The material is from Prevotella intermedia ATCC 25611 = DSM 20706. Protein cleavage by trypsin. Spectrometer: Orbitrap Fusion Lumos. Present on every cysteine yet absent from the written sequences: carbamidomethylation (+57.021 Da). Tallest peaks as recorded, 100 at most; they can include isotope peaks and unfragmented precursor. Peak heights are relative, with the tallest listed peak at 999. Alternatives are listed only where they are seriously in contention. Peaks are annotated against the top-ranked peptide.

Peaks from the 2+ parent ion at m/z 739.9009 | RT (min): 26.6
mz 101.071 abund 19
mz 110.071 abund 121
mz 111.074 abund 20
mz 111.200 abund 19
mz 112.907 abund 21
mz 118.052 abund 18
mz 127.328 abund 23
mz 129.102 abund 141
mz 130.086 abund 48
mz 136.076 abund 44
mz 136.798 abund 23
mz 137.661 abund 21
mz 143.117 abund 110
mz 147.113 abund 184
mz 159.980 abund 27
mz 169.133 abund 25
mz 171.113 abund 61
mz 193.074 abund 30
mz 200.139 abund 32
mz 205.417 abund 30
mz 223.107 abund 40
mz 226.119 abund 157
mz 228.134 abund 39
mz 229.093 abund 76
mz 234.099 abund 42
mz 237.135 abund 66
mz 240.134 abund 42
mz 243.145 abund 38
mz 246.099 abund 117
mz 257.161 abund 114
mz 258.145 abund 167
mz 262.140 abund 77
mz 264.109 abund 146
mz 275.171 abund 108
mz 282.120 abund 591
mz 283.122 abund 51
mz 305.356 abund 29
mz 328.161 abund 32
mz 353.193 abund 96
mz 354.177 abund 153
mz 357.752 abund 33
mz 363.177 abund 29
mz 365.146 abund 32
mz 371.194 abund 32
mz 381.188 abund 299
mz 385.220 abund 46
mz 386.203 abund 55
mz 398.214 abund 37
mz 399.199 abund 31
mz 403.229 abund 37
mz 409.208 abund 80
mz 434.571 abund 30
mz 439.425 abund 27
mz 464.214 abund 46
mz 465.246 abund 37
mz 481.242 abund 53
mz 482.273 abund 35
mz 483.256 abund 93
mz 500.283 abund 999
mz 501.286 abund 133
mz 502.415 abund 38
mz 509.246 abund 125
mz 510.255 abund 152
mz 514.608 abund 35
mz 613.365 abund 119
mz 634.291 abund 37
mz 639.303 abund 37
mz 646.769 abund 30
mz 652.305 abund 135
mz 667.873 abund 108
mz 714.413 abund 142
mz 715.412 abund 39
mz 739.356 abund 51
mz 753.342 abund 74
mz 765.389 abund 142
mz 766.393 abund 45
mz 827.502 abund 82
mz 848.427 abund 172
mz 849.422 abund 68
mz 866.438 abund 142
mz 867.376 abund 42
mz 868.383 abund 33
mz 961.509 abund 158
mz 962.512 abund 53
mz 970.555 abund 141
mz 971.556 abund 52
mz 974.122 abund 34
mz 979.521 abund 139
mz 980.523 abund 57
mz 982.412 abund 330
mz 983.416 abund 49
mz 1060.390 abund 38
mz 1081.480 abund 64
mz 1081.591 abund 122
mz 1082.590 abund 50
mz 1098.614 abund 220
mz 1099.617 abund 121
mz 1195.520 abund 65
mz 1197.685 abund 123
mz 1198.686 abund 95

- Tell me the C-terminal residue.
  It is lysine (K).

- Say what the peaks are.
  147.113 (y1+ +K), 275.171 (y2+ +Q), 403.229 (y3+ +Q), 500.283 (y4+ +P), 613.365 (y5+ +L), 714.413 (y6+ +T), 827.502 (y7+ +I), 970.555 (y8+ +E(me)), 1098.614 (y9+ +Q), 1197.685 (y10+ +V), 667.873 (y11++ +H), 282.120 (b3+ +GSH), 381.188 (b4+ +V), 509.246 (b5+ +Q), 652.305 (b6+ +E(me)), 765.389 (b7+ +I), 866.438 (b8+ +T), 979.521 (b9+ +L), 129.102 (y1-H2O+), 130.086 (y1-NH3+), 257.161 (y2-H2O+), 258.145 (y2-NH3+), 385.220 (y3-H2O+), 386.203 (y3-NH3+), 482.273 (y4-H2O+), 483.256 (y4-NH3+), 1081.591 (y9-NH3+), 264.109 (b3-H2O+), 363.177 (b4-H2O+), 634.291 (b6-H2O+), 848.427 (b8-H2O+), 961.509 (b9-H2O+), 353.193 (a4+), 200.139 (int. VQ-CO), 226.119 (int. PQ), 228.134 (int. VQ), 237.135 (int. HV), 354.177 (int. PQQ), 371.194 (int. VQE(me)), 101.071 (immonium Q), 110.071 (immonium H), 111.074 (immonium H 13C), 283.122 (b3+ 13C), 501.286 (y4+ 13C), 715.412 (y6+ 13C), 766.393 (b7+ 13C), 962.512 (b9-H2O+ 13C), 971.556 (y8+ 13C), 980.523 (b9+ 13C), 1082.590 (y9-NH3+ 13C), 1099.617 (y9+ 13C), 1198.686 (y10+ 13C)

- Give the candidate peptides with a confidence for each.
  * GSHVQE(me)ITLPQQK | 90%

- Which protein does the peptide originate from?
  Aerotolerance regulator BatD (CTM59_10250, A0A2M8TKN8), residues 199 to 211 (other genes whose proteins hold it: 13).

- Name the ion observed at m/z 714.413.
  Identity of m/z 714.413: y6+ - the last 6 residues (TLPQQK), charge 1+.